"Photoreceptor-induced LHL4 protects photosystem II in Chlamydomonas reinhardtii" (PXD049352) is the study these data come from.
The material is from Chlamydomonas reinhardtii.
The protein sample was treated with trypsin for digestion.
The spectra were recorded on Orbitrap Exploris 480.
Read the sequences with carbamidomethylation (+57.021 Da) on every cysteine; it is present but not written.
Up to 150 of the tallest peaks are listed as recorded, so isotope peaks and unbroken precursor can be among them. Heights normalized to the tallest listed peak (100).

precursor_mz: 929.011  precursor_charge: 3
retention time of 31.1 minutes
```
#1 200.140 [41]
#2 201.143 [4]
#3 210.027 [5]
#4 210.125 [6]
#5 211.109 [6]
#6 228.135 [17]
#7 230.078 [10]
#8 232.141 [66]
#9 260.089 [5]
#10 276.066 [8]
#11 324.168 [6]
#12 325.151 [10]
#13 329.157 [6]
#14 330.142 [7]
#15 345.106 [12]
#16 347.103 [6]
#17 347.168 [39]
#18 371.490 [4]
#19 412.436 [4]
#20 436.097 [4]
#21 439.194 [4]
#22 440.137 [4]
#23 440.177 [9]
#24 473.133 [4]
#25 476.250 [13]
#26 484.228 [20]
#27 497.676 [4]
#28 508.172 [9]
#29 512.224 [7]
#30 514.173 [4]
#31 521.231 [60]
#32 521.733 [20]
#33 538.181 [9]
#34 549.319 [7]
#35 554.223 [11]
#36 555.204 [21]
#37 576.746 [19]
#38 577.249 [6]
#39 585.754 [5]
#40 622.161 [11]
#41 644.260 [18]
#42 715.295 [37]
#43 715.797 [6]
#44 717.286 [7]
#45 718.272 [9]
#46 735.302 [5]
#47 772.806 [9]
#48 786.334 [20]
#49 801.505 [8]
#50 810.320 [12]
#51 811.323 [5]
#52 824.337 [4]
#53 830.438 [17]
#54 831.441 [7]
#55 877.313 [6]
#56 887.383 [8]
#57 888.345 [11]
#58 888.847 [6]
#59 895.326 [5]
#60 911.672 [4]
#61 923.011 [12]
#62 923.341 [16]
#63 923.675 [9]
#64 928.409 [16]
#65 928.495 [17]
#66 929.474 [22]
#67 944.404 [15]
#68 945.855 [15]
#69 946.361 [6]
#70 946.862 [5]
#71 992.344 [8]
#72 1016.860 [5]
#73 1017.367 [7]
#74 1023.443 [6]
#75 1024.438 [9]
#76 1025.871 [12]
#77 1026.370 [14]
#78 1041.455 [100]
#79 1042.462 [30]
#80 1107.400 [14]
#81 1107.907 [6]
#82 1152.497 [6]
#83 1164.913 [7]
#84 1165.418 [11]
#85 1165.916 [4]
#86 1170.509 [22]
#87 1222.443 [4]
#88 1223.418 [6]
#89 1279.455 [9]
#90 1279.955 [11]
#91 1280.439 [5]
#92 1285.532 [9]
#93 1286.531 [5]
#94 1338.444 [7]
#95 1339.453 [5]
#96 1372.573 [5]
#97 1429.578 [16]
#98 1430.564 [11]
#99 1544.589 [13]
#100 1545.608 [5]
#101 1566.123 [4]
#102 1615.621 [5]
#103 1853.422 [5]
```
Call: QVNDDYCDCADGSDEPGTAACHN[+0.9840]GR [0.99]
Modifications: deamidation on N23 | Share of listed intensity explained: 81% | Bonds covered: 21 of 24 | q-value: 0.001 | Protein match: Glucosidase 2 subunit beta (CHLRE_17g725350v5, A0A2K3CQK9) | Taxon: Chlamydomonas reinhardtii | Order not fixed by the main ion series: Q1-V2, C9-A10, G24-R25
Ions assigned: a2+ at 200.140, a2+ iso1 at 201.143, b2-H2O+ at 210.125, b2-NH3+ at 211.109, b2+ at 228.135, ND internal at 230.078, y2+ at 232.141, DGS internal at 260.089, CD internal at 276.066, b3-H2O+ at 324.168, b3-NH3+ at 325.151, y3-H2O+ at 329.157, y3-NH3+ at 330.142, NDD internal at 345.106, DCA internal at 347.103, y3+ at 347.168, CDC internal at 436.097, b4-H2O+ at 439.194, b4-NH3+ at 440.177, y4+ at 484.228, NDDY internal at 508.172, y10-H2O++ at 512.224, y10++ at 521.231, y10++ iso1 at 521.733, b5-H2O+ at 554.223, b5-NH3+ at 555.204, y11-H2O++ at 576.746, y11-H2O++ iso1 at 577.249, y11++ at 585.754, y5+ at 644.260, y6+ at 715.295, b6-H2O+ at 717.286, b6-NH3+ at 718.272, b6+ at 735.302, y15++ at 772.806, y7+ at 786.334, b7-H2O+ at 877.313, y8+ at 887.383, y17++ at 888.345, y17++ iso1 at 888.847, b7+ at 895.326, parent-H2O+++ at 923.011, parent-H2O+++ iso1 at 923.341, parent-H2O+++ iso2 at 923.675, y9+ at 944.404, y18++ at 945.855, y18++ iso1 at 946.361, y18++ iso2 at 946.862, b8-H2O+ at 992.344, y19-H2O++ at 1016.860, y19-H2O++ iso1 at 1017.367, y10-H2O+ at 1023.443, y10-NH3+ at 1024.438, y19++ at 1025.871, y19++ iso1 at 1026.370, y10+ at 1041.455, y10+ iso1 at 1042.462, y20++ at 1107.400, y20++ iso1 at 1107.907, y11-H2O+ at 1152.497, y21++ at 1164.913, y21++ iso1 at 1165.418, y21++ iso2 at 1165.916, y11+ at 1170.509, y22++ at 1222.443, b10-H2O+ at 1223.418, y23++ at 1279.455, y23++ iso1 at 1279.955, y12+ at 1285.532, y12+ iso1 at 1286.531, b11-H2O+ at 1338.444, b11-H2O+ iso1 at 1339.453, y13+ at 1372.573, y14+ at 1429.578